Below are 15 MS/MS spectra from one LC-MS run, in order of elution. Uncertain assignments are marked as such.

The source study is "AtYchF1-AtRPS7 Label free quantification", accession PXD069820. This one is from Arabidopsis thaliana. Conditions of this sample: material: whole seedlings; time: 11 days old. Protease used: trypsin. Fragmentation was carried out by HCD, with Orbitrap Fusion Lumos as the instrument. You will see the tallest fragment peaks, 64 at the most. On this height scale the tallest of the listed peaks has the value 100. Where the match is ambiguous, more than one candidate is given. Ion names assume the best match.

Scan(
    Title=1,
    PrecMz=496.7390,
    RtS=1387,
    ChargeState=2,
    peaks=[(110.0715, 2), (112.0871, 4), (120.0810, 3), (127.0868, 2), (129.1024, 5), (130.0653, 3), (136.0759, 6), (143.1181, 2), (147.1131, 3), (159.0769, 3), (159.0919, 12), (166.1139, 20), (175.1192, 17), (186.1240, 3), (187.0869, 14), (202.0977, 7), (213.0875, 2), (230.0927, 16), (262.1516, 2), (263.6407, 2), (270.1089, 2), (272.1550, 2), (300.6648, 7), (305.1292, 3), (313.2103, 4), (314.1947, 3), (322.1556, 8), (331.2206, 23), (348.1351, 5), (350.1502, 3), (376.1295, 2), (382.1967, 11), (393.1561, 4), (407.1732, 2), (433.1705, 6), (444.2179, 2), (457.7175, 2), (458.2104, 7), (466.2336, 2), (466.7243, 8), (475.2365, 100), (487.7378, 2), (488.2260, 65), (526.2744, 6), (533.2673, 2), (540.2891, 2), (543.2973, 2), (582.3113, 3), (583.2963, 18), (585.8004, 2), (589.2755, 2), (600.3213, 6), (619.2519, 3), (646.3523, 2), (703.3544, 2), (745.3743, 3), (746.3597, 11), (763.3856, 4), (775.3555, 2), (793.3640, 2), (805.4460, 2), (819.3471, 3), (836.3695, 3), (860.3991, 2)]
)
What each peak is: y1 +R (175.12); y2 +R (331.22); y4 +PD (543.30); y4 2+ (272.16); y5 +G (600.32); y5 2+ (300.66); y6 +Y (763.39); y6 2+ (382.20); b1 +[Carbamyl]-W (230.09); b2 +Y (393.16); y2-H2O (313.21); y2-NH3 (314.19); y4-NH3 (526.27); y4-NH3 2+ (263.64); y5-H2O (582.31); y5-NH3 (583.30); y6-H2O (745.37); y6-NH3 (746.36); a1 (202.10); parent-H2O 2+ (487.74); parent-NH3 2+ (488.23); int(PD) (213.09); int(GPD) (270.11); int(YGPD) (433.17); imm R-NH3 (112.09); imm Y (136.08); imm W (159.09)
Sequence: [Carbamyl]-WYGPDRR
Confidence: fairly confident, 85%

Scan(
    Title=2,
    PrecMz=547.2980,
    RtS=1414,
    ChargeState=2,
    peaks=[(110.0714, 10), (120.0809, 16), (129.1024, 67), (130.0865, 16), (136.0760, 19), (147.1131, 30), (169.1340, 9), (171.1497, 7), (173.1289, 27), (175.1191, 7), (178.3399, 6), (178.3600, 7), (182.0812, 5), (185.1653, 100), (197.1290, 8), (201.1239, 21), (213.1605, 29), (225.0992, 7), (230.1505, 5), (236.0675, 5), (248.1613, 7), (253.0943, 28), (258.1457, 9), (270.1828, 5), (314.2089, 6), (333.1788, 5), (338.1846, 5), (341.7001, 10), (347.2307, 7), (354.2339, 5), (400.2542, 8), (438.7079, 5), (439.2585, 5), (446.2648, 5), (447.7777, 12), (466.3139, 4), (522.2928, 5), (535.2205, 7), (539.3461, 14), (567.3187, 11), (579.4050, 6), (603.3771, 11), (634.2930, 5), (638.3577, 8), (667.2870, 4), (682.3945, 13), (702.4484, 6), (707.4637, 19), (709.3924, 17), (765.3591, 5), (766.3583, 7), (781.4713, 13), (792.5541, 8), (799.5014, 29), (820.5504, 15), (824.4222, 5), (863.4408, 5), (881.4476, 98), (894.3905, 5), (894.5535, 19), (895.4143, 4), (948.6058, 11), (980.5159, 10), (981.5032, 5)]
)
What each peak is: y1 +K (147.11); y2 +T (248.16); y3 +V (347.23); y5 +GY (567.32); y6 +A (638.36); y7 +A (709.39); y8 +D (824.42); y9 +G (881.45); y10 +V (980.52); b2 +LV (213.16); b3 +G (270.18); y1-H2O (129.10); y1-NH3 (130.09); y2-H2O (230.15); y9-H2O (863.44); a2 (185.17); int(VT-CO) (173.13); int(VT) (201.12); imm Y (136.08)
Sequence: LVGDAAGYVTK
Confidence: confident, 99%

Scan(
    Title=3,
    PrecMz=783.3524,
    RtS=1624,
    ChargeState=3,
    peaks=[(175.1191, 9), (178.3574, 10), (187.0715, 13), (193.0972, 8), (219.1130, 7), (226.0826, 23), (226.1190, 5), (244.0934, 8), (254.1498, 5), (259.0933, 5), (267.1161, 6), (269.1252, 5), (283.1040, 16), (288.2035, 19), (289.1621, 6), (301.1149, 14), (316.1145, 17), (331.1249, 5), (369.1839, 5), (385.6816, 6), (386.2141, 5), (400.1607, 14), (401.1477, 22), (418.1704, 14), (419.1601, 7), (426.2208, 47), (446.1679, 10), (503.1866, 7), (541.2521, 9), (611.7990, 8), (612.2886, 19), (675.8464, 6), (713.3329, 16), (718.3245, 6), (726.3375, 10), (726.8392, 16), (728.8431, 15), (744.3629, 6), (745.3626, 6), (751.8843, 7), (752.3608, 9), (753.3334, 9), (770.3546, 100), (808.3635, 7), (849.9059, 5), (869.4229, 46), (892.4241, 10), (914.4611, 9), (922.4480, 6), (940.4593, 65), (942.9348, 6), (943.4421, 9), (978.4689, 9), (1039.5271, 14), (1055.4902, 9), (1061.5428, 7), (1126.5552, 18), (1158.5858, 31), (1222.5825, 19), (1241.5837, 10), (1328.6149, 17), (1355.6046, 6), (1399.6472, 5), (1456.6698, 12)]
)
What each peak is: y1 +R (175.12); y2 +N (289.16); y3 +H (426.22); y4 +D (541.25); y5 +A (612.29); y6 +T (713.33); y7 +G (770.35); y7 2+ (385.68); y8 +V (869.42); y9 +A (940.46); y10 +V (1039.53); y11 +S (1126.56); y12 +D (1241.58); y13 +S (1328.61); y14 +A (1399.65); y15 +G (1456.67); y15 2+ (728.84); y17 2+ +EL (849.91); y19 2+ +GE (942.93); b2 +EN (244.09); b3 +G (301.11); y7-NH3 (753.33); y9-H2O (922.45); b2-H2O (226.08); b3-H2O (283.10); b4-H2O (446.17); b5-H2O (503.19); int(GE) (187.07); int(EE) (259.09); int(GEE) (316.11); int(GASD) (331.12); y19 2+ iso1 (943.44)
Sequence: ENGYGEELGASDSVAVGTADHNR
Confidence: confident, 99%

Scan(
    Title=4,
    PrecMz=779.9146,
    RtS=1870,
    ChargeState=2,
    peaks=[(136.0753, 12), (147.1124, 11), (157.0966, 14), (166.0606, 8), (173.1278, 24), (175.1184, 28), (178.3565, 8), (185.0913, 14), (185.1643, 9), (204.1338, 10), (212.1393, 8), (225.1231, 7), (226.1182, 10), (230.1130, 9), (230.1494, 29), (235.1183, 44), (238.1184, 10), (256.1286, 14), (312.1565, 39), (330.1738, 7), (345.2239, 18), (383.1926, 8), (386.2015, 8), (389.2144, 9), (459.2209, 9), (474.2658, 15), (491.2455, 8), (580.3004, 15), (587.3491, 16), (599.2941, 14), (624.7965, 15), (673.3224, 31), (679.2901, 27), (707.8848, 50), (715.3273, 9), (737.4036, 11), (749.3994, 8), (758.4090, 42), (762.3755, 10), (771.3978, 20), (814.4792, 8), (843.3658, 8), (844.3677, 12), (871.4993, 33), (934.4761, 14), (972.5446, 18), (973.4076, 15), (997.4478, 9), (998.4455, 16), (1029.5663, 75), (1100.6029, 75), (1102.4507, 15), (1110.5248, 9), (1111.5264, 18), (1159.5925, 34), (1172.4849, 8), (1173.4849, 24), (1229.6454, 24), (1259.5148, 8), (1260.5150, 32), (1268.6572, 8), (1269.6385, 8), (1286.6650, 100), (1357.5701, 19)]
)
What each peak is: y1 +R (175.12); y3 +AV (345.22); y4 +E (474.27); y5 +I (587.35); y7 +NI (814.48); y8 +G (871.50); y9 +T (972.54); y10 +G (1029.57); y11 +A (1100.60); y12 +E (1229.65); y13 +G (1286.67); y14 2+ +K (707.88); b3 +[Carbamyl]-TKG (330.17); b4 +E (459.22); y13-H2O (1268.66); y13-NH3 (1269.64); b2-NH3 (256.13); b12-NH3 2+ (599.29); parent-NH3 2+ (771.40); int(AGT) (230.11); int(KGEA) (386.20)
Sequence: [Carbamyl]-TKGEAGTGNIIEAVR
Confidence: leaning, 75%
Not ruled out: TK[Carbamyl]GEAGTGNIIEAVR, doubtful, 10%
The fragments leave the site open.

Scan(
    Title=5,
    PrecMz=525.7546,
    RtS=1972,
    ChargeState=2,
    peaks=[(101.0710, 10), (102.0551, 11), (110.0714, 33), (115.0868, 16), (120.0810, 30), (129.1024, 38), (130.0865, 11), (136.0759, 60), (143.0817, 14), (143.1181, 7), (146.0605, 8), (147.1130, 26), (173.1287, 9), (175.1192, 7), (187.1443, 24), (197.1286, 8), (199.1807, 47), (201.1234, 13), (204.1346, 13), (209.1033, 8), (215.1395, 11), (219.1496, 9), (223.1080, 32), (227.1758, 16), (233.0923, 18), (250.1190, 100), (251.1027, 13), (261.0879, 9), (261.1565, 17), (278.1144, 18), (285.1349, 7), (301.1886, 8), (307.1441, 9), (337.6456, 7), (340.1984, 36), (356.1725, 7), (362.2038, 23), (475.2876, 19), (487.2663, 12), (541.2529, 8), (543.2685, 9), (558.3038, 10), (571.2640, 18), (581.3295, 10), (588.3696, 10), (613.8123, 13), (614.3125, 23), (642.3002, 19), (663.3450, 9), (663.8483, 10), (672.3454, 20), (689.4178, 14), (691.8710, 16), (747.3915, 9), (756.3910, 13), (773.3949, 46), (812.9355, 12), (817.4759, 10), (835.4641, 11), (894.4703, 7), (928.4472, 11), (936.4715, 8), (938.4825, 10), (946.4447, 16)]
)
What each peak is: y3 +HAL (340.20); y4 +F (487.27); y5 +A (558.30); y6 +N (672.35); y7 +T (773.39); b2 +NY (278.11); b2-NH3 (261.09); a2 (250.12); int(AFH) (356.17); imm H (110.07); imm F (120.08); imm Y (136.08)
Sequence: NYTNAFHAL
Confidence: confident, 99%

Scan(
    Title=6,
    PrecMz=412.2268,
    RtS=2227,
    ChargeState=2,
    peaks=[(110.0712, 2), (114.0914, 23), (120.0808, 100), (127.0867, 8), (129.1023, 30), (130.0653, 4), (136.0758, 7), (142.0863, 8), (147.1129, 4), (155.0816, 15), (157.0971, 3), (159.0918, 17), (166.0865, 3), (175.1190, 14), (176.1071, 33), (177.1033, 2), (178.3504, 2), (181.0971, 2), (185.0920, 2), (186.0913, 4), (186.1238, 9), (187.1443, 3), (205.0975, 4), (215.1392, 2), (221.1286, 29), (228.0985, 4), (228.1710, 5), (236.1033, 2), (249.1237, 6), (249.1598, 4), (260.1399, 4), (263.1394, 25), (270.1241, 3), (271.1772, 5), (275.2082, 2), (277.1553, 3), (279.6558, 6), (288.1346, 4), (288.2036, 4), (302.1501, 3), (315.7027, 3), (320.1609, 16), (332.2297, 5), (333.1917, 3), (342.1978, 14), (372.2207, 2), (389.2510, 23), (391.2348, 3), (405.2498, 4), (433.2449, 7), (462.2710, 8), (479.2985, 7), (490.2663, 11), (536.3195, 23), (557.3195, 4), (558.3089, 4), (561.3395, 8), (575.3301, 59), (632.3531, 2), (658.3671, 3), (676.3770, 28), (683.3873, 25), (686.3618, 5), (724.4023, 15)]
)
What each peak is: y1 +R (175.12); y3 +SK[Carbamyl] (433.24); y4 +G (490.27); b2 +IY (277.16); a2 (249.16); imm Y (136.08)
Sequence: IYGGSK[Carbamyl]R
Confidence: doubtful, 35%

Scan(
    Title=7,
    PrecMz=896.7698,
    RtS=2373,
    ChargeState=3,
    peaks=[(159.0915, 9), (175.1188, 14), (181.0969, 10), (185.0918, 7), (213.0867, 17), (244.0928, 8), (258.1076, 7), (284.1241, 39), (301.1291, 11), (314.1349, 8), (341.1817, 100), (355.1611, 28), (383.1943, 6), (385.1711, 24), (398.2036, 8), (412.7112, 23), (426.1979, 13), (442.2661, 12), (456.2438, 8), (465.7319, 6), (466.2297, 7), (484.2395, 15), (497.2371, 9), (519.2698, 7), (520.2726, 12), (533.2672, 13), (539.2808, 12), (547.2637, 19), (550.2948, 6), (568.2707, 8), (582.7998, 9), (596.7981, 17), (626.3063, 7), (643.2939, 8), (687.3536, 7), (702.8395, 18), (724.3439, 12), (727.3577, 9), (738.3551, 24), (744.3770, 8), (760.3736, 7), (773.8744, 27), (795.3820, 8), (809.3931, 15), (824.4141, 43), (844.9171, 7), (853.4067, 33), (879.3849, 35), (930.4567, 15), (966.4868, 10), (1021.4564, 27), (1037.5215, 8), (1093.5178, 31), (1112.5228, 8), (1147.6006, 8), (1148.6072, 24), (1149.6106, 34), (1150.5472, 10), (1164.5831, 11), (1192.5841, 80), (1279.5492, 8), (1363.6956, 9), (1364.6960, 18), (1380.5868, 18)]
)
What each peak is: b5 (550.29); b6 +H (687.35); b7 +G (744.38); b8 +W (930.46); b8 2+ (465.73); b9 +Y (1093.52); b9 2+ (547.26); b10 +V (1192.58); b10 2+ (596.80); b12 2+ +PD (702.84); b13 2+ +A (738.36); b14 2+ +A (773.87); b15 2+ +A (809.39); b16 2+ +A (844.92); b22 2+ (1150.55); int(DAA) (258.11); int(PDA) (284.12); int(PDAA) (355.16); int(VPDA) (383.19); int(PDAAA) (426.20); int(PDAAAA) (497.24); imm W (159.09); b8 2+ iso1 (466.23)
Sequence: AVEIHHGWYVPDAAAAAPSE[Carbamidomethyl]AVPMAA
Confidence: doubtful, 35%

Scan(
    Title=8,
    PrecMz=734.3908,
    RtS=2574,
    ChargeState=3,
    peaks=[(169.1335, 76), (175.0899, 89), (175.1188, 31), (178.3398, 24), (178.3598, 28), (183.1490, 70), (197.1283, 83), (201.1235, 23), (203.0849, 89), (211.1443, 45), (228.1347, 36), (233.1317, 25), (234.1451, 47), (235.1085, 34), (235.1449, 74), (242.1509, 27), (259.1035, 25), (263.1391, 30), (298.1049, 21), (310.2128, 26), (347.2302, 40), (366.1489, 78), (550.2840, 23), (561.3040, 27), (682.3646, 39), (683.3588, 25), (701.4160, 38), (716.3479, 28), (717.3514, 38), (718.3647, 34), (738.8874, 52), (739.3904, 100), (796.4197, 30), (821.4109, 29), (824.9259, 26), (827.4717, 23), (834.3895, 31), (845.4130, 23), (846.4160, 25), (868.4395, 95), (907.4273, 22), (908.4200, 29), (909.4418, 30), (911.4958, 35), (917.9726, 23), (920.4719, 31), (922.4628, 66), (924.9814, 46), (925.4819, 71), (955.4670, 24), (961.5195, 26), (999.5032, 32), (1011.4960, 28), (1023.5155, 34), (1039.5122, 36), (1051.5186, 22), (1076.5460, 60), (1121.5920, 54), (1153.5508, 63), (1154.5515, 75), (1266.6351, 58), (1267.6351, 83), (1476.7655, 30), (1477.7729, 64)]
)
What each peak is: no assignments
Sequence: unidentified

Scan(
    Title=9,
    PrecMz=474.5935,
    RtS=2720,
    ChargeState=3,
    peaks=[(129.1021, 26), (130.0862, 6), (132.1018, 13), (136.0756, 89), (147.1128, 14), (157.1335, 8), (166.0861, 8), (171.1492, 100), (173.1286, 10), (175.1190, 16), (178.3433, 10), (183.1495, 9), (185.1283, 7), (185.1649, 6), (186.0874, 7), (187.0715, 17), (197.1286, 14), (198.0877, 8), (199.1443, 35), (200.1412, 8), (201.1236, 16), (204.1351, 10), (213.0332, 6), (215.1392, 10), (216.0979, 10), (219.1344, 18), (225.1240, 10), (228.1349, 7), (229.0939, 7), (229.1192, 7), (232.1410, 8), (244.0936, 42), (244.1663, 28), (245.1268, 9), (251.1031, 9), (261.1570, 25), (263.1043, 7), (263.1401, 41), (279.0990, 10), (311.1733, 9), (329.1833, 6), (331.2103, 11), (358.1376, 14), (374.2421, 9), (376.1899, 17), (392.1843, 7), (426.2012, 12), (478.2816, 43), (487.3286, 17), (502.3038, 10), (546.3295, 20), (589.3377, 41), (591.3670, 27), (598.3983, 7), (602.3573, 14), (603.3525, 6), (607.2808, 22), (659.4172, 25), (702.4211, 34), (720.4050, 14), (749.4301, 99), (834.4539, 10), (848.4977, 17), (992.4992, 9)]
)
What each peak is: y1 +K (147.11); y2 +P (244.17); y4 +SK[Carbamyl] (502.30); y5 +S (589.34); y6 +I (702.42); b2 +YD (279.10); b3 +L (392.18); b5 +NT (607.28); y1-H2O (129.10); y1-NH3 (130.09); a2 (251.10); int(LNT-H2O) (311.17); int(LNT) (329.18); imm Y (136.08)
Sequence: YDLNTIISSK[Carbamyl]PK
Confidence: fairly confident, 85%

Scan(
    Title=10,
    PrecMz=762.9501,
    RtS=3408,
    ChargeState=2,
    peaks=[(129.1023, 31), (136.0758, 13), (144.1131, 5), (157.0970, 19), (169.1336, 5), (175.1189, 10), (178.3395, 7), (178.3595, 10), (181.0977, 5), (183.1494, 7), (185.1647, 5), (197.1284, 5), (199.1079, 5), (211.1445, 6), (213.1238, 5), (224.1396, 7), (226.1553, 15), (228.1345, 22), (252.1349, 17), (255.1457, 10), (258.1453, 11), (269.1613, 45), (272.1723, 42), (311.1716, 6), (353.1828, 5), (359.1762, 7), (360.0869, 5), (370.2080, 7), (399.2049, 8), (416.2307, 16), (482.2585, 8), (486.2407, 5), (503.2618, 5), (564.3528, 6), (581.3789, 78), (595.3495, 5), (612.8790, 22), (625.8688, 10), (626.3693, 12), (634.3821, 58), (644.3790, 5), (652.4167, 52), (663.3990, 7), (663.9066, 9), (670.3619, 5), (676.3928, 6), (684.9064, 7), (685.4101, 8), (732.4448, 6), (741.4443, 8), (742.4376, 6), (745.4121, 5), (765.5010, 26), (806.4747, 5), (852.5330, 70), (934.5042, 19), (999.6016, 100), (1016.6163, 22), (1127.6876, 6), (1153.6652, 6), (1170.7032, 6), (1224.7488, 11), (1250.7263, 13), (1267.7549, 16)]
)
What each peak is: y1 +R (175.12); y2 +P (272.17); y5 +PLV (581.38); y6 +A (652.42); y7 +L (765.50); y8 +S (852.53); y9 +F (999.60); y10 +K[Carbamyl] (1170.70); y11 +P (1267.75); y11 2+ (634.38); y12 2+ +T (684.91); b2 +GV (157.10); b3 +T (258.15); y2-NH3 (255.15); y5-NH3 (564.35); y11-NH3 (1250.73); y11-NH3 2+ (625.87); y12-NH3 2+ (676.39); a2 (129.10); int(VP-CO) (169.13); int(TP-H2O) (181.10); int(PL-CO) (183.15); int(VP) (197.13); int(TP) (199.11); int(PL) (211.14); int(PK[Carbamyl]) (269.16); int(TPK[Carbamyl]) (370.21); int(PK[Carbamyl]F) (416.23); int(PK[Carbamyl]FS) (503.26); y11-NH3 2+ iso1 (626.37); y12 2+ iso1 (685.41)
Sequence: GVTPK[Carbamyl]FSLAPLVPR
Confidence: fairly confident, 90%

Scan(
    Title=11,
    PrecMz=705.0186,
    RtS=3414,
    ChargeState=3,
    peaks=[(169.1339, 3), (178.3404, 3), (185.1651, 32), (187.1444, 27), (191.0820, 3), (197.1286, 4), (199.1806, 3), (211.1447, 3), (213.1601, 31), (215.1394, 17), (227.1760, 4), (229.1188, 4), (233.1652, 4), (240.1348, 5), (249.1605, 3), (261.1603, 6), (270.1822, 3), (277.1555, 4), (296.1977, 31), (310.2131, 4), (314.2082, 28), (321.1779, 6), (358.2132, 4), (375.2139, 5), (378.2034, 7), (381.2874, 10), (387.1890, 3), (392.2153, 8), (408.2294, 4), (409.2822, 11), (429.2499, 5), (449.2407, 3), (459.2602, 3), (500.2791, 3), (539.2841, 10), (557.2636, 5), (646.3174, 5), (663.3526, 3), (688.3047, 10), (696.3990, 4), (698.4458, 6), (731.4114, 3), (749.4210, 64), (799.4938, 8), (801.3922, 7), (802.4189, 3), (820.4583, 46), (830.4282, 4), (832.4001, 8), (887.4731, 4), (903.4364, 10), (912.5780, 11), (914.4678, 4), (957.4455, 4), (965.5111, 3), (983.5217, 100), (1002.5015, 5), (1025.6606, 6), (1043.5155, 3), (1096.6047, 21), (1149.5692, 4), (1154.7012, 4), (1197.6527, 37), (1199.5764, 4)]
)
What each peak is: y4 (557.26); y5 +M (688.30); y6 +L (801.39); y7 +L (914.47); y8 +E (1043.52); b1 +[Carbamyl]-F (191.08); b8 (957.45); b10 +LE (1199.58)
Sequence: [Carbamyl]-FVVHNTSELELLMMHNR
Confidence: doubtful, 35%

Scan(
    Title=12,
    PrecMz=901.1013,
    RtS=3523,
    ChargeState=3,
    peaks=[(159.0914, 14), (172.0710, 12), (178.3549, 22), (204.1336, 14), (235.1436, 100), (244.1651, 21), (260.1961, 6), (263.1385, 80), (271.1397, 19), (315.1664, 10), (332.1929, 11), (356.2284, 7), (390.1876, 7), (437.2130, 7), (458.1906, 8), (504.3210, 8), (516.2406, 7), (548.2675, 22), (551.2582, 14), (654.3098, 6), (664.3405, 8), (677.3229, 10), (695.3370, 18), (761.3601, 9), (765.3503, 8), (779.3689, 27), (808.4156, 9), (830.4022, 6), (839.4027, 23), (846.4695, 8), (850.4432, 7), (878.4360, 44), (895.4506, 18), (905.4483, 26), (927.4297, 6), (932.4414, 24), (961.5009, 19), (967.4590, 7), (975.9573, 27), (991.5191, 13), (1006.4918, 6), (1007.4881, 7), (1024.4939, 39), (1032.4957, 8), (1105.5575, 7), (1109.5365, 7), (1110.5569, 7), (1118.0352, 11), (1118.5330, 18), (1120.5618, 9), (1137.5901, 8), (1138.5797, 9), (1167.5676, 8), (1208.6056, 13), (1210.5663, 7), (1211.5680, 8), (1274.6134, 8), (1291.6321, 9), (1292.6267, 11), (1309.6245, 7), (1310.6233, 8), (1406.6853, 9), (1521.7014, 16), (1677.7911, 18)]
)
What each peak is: no assignments
Sequence: no confident match

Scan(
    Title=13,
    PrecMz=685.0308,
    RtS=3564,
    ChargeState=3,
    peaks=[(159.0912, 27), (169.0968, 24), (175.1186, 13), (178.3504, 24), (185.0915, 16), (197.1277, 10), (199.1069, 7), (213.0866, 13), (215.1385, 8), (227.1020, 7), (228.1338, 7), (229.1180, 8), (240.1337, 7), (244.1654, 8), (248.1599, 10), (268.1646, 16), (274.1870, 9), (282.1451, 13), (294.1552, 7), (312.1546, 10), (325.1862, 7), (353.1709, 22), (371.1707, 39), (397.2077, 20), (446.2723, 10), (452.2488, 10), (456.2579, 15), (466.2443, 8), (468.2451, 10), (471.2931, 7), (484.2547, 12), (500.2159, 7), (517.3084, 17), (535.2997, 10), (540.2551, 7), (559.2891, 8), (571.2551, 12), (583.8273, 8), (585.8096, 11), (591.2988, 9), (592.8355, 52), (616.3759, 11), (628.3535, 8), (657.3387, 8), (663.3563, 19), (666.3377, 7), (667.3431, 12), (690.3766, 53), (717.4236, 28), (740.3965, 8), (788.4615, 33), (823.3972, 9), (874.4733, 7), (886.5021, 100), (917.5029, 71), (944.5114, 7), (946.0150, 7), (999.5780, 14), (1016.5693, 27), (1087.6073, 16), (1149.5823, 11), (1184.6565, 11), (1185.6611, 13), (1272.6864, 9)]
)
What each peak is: y2 +TK (248.16); y5 +DLD (591.30); y6 +V (690.38); y8 +NI (917.50); y10 +TM (1149.58); b2 +[Carbamyl]-HI (294.16); b4 +LQ (535.30); b5 +Q (663.36); b7-H2O (886.50)
Sequence: [Carbamyl]-HILQQLQTMNIVDLDTK
Confidence: fairly confident, 85%

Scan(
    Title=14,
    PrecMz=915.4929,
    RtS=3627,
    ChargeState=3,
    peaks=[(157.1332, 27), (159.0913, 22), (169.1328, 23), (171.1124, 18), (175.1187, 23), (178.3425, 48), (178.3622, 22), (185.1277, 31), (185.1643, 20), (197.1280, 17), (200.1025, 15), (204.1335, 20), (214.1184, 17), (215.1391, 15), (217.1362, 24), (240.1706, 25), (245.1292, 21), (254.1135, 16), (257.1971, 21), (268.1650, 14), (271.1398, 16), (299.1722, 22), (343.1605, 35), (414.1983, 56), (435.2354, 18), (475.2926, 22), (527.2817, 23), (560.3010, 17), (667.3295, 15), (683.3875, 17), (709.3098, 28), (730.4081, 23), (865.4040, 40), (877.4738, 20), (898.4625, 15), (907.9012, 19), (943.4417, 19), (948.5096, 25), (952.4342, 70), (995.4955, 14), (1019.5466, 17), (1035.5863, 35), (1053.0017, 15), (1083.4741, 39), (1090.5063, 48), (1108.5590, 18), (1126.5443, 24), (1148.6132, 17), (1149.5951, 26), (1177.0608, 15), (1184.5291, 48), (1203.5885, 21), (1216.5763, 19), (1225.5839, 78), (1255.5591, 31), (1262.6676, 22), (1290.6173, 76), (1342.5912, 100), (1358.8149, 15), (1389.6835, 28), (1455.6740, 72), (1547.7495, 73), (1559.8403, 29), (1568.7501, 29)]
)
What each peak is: y2 +GK (204.13); y5 +DQI (560.30); y7 +AV (730.41); y8 +F (877.47); y9 +A (948.51); y10 +A (1019.55); b2 +[Carbamyl]-AV (214.12); b3 +E (343.16); b4 +A (414.20); b5 +I (527.28); b26-NH3 2+ (1262.67)
Sequence: [Carbamyl]-AVEAIKPGMVLGLGTGSTAAFAVDQIGK
Confidence: tentative, 40%

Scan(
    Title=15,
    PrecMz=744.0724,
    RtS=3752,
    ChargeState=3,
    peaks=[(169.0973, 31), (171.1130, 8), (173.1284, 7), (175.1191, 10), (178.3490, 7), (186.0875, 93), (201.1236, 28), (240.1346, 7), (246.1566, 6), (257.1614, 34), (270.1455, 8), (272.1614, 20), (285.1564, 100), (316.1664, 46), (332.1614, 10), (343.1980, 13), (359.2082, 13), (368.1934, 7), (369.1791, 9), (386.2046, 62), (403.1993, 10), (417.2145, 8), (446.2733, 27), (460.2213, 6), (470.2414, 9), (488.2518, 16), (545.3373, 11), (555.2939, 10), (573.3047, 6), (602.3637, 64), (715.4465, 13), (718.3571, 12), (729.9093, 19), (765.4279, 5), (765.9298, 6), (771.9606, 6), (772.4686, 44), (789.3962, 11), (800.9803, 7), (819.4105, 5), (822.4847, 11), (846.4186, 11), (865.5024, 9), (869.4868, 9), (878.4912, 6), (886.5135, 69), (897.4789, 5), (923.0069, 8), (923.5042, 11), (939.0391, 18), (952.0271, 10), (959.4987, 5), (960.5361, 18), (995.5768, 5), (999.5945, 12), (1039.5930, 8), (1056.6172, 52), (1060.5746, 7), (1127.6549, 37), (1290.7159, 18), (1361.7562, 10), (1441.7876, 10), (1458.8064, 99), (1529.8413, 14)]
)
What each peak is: y1 +R (175.12); y2 +A (246.16); y4 +SL (446.27); y5 +V (545.34); y6 +G (602.36); y7 +L (715.45); y8 +G (772.47); y9 +N (886.51); y10 +I (999.59); y11 +G (1056.62); y12 +A (1127.65); y13 +Y (1290.72); y14 +A (1361.76); y15 +P (1458.81); y15 2+ (729.91); y16 +A (1529.84); y16 2+ (765.43); y19 2+ +PAF (923.01); b2 +[Carbamyl]-AA (186.09); b3 +V (285.16); b4 +T (386.20); y9-NH3 (869.49); y11-NH3 (1039.59); y15-NH3 (1441.79); b4-H2O (368.19); a3 (257.16); int(PA) (169.10); int(AV) (171.11); int(VT-CO) (173.13); int(VT) (201.12); int(APA) (240.13); int(TPA) (270.15); int(AVT) (272.16); int(PAF) (316.17); int(PAY) (332.16); int(APAY) (403.20); int(TPAF) (417.21); int(PAYAG) (460.22); int(PAFAPA) (555.29); int(PAYAGI) (573.30); y16 2+ iso1 (765.93); y19 2+ iso1 (923.50)
Sequence: [Carbamyl]-AAVTPAFAPAYAGINGLGVSLAR
Confidence: fairly confident, 85%